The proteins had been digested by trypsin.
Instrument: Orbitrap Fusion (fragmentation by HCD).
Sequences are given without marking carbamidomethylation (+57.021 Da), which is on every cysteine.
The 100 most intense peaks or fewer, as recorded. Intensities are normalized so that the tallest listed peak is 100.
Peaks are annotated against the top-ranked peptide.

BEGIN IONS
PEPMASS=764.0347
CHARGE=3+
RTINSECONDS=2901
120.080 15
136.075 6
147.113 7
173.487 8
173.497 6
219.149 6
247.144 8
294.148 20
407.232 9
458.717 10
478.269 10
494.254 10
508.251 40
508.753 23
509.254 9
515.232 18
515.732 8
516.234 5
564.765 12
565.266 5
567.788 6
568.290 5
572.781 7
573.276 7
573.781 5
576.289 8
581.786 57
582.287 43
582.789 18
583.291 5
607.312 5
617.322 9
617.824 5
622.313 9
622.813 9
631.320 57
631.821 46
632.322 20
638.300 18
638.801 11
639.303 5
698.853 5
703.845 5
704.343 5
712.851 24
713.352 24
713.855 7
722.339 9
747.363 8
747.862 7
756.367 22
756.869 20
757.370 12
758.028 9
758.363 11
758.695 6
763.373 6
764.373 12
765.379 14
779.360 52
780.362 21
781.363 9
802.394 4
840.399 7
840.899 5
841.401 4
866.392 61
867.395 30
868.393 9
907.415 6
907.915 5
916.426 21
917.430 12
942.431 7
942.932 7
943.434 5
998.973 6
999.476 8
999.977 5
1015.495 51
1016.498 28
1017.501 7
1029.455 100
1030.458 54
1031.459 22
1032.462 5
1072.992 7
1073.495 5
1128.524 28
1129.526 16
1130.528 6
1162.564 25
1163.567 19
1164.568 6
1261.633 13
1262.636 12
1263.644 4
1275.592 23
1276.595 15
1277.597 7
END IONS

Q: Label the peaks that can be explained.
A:
147.113: y(1) +K
294.148: y(2) +M[Oxidation]
407.232: y(3) +I
478.269: y(4) +A
607.312: y(5) +E
722.339: y(6) +D
779.360: y(7) +G
866.392: y(8) +S
1029.455: y(9) +Y
515.232: y(9)++
1128.524: y(10) +V
564.765: y(10)++
1275.592: y(11) +F
638.300: y(11)++
576.289: b(5)
916.426: b(9)
458.717: b(9)++
1015.495: b(10) +V
508.251: b(10)++
1162.564: b(11) +F
581.786: b(11)++
1261.633: b(12) +V
631.320: b(12)++
712.851: b(13)++ +Y
756.367: b(14)++ +S
942.431: b(18)++
998.973: b(19)++ +I
802.394: y(8)-CH4SO
572.781: b(11)-H2O++
622.313: b(12)-H2O++
703.845: b(13)-H2O++
747.363: b(14)-H2O++
758.028: precursor-H2O+++
219.149: VF-CO internal
247.144: VF internal
120.080: imm. F
136.075: imm. Y
508.753: b(10)++ isotope
509.254: b(10)++ 2nd isotope
515.732: y(9)++ isotope
516.234: y(9)++ 2nd isotope
565.266: y(10)++ isotope
582.287: b(11)++ isotope
582.789: b(11)++ 2nd isotope
583.291: b(11)++ 3rd isotope
622.813: b(12)-H2O++ isotope
631.821: b(12)++ isotope
632.322: b(12)++ 2nd isotope
638.801: y(11)++ isotope
639.303: y(11)++ 2nd isotope
704.343: b(13)-H2O++ isotope
713.352: b(13)++ isotope
713.855: b(13)++ 2nd isotope
747.862: b(14)-H2O++ isotope
756.869: b(14)++ isotope
757.370: b(14)++ 2nd isotope
758.363: precursor-H2O+++ isotope
758.695: precursor-H2O+++ 2nd isotope
780.362: y(7) isotope
781.363: y(7) 2nd isotope
867.395: y(8) isotope
868.393: y(8) 2nd isotope
917.430: b(9) isotope
942.932: b(18)++ isotope
943.434: b(18)++ 2nd isotope
999.476: b(19)++ isotope
999.977: b(19)++ 2nd isotope
1016.498: b(10) isotope
1017.501: b(10) 2nd isotope
1030.458: y(9) isotope
1031.459: y(9) 2nd isotope
1032.462: y(9) 3rd isotope
1129.526: y(10) isotope
1130.528: y(10) 2nd isotope
1163.567: b(11) isotope
1164.568: b(11) 2nd isotope
1262.636: b(12) isotope
1263.644: b(12) 2nd isotope
1276.595: y(11) isotope
1277.597: y(11) 2nd isotope

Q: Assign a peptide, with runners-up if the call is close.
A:
1) GRNFTPDAGVFVYSGDEAIM[Oxidation]K - 0.99

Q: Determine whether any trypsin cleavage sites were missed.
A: The peptide has 1, after R2.

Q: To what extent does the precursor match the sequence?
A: The theoretical m/z is 764.0318, which gives an error of +3.8 ppm.

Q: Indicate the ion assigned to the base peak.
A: The ion at m/z 1029.455 is y(9), corresponding to the last 9 residues (YSGDEAIMK), charge 1+.